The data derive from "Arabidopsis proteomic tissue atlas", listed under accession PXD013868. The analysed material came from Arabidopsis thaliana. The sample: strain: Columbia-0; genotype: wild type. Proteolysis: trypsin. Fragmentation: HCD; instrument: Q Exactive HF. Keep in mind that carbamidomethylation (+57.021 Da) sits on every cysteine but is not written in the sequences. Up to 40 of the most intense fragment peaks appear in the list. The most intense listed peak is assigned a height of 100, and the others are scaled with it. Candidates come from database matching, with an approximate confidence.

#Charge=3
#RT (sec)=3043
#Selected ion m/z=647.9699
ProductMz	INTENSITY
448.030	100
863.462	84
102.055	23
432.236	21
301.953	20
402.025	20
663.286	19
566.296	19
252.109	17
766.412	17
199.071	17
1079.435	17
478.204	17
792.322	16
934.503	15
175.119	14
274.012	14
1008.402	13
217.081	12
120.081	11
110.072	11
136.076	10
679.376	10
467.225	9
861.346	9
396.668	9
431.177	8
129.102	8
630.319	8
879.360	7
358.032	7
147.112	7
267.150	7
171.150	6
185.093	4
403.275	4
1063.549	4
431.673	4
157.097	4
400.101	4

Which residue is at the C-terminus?
R, arginine.

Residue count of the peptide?
The peptide is 17 residues long.

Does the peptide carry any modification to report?
No reportable modification.

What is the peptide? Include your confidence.
#1 HNPEGQESEAPSIVYER	very high, 99%

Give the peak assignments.
mz,ion
102.055,immonium E
110.072,immonium H
136.076,immonium Y
157.097,internal-PS-CO
175.119,y1+
185.093,internal-PS
199.071,internal-ES-H2O
217.081,internal-ES
252.109,b2+
396.668,b7++
431.177,b8-H2O++
431.673,b8-NH3++
432.236,y7++
467.225,y3+
478.204,b4+
566.296,y4+
663.286,b6+
679.376,y5+
766.412,y6+
792.322,b7+
861.346,b8-H2O+
863.462,y7+
879.360,b8+
934.503,y8+
1008.402,b9+
1063.549,y9+
1079.435,b10+

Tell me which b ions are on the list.
b2, b4, b6, b7, b8, b9 and b10.